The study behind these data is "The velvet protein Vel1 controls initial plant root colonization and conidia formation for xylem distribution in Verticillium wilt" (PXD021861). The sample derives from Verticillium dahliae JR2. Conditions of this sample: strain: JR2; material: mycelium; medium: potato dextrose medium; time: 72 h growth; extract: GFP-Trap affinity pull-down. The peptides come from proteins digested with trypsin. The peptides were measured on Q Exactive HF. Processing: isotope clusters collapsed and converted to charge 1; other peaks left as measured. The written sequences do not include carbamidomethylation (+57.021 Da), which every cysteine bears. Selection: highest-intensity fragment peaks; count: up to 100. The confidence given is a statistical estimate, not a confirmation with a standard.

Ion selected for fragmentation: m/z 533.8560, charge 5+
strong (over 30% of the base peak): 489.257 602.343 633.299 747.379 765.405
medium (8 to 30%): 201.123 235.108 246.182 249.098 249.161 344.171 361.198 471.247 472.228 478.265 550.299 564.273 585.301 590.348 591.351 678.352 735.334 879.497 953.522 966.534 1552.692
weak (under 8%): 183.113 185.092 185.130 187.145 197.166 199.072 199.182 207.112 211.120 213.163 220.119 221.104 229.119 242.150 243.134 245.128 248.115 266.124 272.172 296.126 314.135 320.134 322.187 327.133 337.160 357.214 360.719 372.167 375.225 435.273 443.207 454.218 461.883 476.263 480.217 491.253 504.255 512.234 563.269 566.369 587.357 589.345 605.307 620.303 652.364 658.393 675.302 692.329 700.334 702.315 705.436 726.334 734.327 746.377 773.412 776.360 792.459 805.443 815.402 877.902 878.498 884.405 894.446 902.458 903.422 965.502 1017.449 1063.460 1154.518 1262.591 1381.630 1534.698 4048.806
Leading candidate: QHAFAHIDNHLDSTPSEYIQWR
Posterior probability: 90%
Competing matches: -
Error: -1.2 ppm
Explained intensity: 48%
Bonds covered: 10 of 21
Residues the ladder does not order: Q1-H2, F4-H6, I7-L11, S13-S16, W21-R22
Peak assignments: y2 (361.198) | y3 (489.257) | y3++ (245.128) | y4 (602.343) | y5 (765.405) | y6 (894.446) | y11 (1381.630) | b2 (266.124) | b3 (337.160) | b6 (692.329) | b12++ (700.334) | b19+++ (726.334) | y2-NH3 (344.171) | y3-H2O (471.247) | y3-NH3 (472.228) | b2-H2O (248.115) | b2-NH3 (249.098) | b3-NH3 (320.134) | b6-NH3 (675.302) | b8-NH3 (903.422) | b9-NH3 (1017.449) | b10-NH3 (1154.518) | b13-NH3++ (735.334) | b16-NH3++ (877.902) | internal-PS (185.092) | internal-ID-CO (201.123) | internal-ID (229.119) | internal-IQ (242.150) | internal-PSE-H2O (296.126) | internal-PSE (314.135) | internal-AHI (322.187) | internal-HIDN (480.217)